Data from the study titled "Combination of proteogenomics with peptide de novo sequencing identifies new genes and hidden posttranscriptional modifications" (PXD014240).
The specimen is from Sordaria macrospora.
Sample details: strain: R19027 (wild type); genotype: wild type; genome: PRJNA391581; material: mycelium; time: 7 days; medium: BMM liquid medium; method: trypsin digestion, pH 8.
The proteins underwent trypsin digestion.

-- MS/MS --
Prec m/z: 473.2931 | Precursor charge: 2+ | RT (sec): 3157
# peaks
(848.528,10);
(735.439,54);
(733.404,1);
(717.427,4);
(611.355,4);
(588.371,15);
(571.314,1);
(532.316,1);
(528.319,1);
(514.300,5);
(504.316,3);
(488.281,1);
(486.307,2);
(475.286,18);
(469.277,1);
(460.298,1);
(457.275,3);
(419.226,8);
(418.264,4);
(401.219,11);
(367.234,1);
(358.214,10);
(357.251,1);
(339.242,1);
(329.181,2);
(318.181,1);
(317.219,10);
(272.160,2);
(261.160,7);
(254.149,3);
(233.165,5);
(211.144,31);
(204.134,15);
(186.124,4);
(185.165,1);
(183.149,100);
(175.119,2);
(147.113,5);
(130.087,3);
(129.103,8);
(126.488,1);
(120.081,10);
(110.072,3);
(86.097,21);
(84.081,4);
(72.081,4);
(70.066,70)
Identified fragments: y1 +K (147.113), y2 +G (204.134), y3 +I (317.219), y4 +T (418.264), y5 +G (475.286), y6 +L (588.371), y7 +F (735.439), y8 +I (848.528), b2 +PI (211.144), b3 +F (358.214), b5 +LG (528.319), y1-H2O (129.103), y1-NH3 (130.087), y2-H2O (186.124), y5-H2O (457.275), y7-H2O (717.427), b6-H2O (611.355), a2 (183.149), int(IF-CO) (233.165), int(LGT-H2O) (254.149), int(IF) (261.160), int(LGT) (272.160), int(FLG) (318.181), int(GTIG) (329.181), int(FLGT) (419.226), immonium P (70.066), immonium K-NH3 (84.081), immonium L/I (86.097), immonium F (120.081)
First choice: PIFLGTIGK
Confidence in the match: almost certain
Modified residues: none | Formula: C46H76N10O11 | Monoisotopic mass: 944.5695 Da | Protein match: Alanine--tRNA ligase (ALA1, A0A8S8ZG11) | Organism: Sordaria macrospora